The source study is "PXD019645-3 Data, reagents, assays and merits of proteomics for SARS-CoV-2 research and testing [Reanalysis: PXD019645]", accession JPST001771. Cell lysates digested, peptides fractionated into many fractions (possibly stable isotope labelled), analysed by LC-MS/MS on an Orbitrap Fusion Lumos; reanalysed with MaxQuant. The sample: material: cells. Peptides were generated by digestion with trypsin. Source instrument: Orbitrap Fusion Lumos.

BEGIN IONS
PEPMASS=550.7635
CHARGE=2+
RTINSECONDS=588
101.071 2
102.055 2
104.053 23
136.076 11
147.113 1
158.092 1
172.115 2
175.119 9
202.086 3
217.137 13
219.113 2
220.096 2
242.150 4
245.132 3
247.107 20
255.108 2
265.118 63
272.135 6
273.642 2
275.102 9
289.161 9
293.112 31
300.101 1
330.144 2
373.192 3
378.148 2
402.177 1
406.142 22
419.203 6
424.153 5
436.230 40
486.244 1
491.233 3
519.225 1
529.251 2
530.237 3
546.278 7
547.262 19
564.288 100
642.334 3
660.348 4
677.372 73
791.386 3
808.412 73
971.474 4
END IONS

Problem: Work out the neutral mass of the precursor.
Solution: M = (m/z − 1.00728) × 2 = 1099.512 Da.

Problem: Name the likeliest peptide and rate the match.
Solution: EYMIQFNR
Estimated confidence: 0.99

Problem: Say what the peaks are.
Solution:
mz,ion
564.288,y4
677.372,y5
808.412,y6
265.118,a2
436.230,y3
293.112,b2
104.053,imm M
406.142,b3-H2O
547.262,y4-NH3
217.137,internal-MI-CO
136.076,imm Y
175.119,y1
289.161,y2
275.102,b2-H2O
546.278,y4-H2O
272.135,y2-NH3
419.203,y3-NH3
424.153,b3
660.348,y5-NH3
242.150,internal-IQ
971.474,y7
791.386,y6-NH3
245.132,internal-MI
373.192,internal-MIQ
102.055,a1
101.071,imm Q
158.092,y1-NH3
519.225,b4-H2O
486.244,y7++